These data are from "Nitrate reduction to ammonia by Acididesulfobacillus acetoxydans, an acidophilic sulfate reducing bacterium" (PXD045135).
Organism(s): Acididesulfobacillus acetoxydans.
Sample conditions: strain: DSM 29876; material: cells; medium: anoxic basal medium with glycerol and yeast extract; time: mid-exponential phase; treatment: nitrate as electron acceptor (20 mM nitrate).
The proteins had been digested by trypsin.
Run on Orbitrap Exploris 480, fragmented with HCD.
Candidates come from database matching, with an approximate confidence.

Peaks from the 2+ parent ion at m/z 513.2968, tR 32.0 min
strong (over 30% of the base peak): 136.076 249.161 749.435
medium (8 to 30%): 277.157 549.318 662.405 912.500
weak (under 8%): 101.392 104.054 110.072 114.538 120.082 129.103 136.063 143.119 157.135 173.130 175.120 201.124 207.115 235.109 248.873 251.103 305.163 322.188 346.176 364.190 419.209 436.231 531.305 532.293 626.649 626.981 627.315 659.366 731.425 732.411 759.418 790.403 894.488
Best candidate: IYSILNFR
Confidence: firm
Elemental formula: C49H76N12O12; Error: +8.3 ppm; Intensity explained: 87%; Bonds covered: 7 of 7; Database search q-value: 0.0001; Protein: IstB-like ATP binding protein (DEACI_2525, A0A8S0Y3A3); Residues: 220-227; Organism: Acididesulfobacillus acetoxydans
Marked peaks: y(1) = 175.120 | y(2) = 322.188 | y(3) = 436.231 | y(4) = 549.318 | y(5) = 662.405 | y(6) = 749.435 | y(7) = 912.500 | b(2) = 277.157 | b(3) = 364.190 | y(2)-17 = 305.163 | y(3)-17 = 419.209 | y(4)-18 = 531.305 | y(4)-17 = 532.293 | y(6)-18 = 731.425 | y(6)-17 = 732.411 | y(7)-18 = 894.488 | b(3)-18 = 346.176 | a(2) = 249.161 | SI-28 internal = 173.130 | SI internal = 201.124 | YS internal = 251.103 | F immonium = 120.082 | Y immonium = 136.076